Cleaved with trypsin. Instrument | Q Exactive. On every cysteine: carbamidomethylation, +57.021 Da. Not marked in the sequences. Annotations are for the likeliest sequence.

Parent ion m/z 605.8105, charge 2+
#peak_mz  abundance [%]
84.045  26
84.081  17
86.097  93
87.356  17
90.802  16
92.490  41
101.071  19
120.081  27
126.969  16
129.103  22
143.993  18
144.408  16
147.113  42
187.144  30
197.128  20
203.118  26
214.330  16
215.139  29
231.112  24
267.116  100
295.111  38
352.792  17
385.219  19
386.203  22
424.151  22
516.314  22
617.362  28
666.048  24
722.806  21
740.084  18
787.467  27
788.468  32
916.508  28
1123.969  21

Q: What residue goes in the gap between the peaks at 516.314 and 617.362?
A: Here the gap is 101.048, a match for threonine (T) with its residue mass of 101.048.

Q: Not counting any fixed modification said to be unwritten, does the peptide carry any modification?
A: Yes; oxidation on M1.

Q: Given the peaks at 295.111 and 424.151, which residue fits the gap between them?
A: The residue mass of glutamate (E) is 129.043, which matches the gap of 129.040.

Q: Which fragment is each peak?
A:
* 147.113 = y1
* 516.314 = y4
* 617.362 = y5
* 787.467 = y7
* 916.508 = y8
* 295.111 = b2
* 424.151 = b3
* 129.103 = y1-H2O
* 385.219 = y3-H2O
* 386.203 = y3-NH3
* 231.112 = b2-CH4SO
* 267.116 = a2
* 187.144 = int LT-CO
* 197.128 = int LT-H2O
* 215.139 = int LT
* 84.045 = imm. E-H2O
* 84.081 = imm. K-NH3
* 86.097 = imm. L/I
* 101.071 = imm. Q
* 120.081 = imm. F

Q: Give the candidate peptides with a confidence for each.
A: M[Oxidation]FEGLTLQQK
Estimated confidence: 0.99

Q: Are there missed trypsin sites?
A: No missed sites.

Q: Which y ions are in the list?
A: y1, y4, y5, y7 and y8.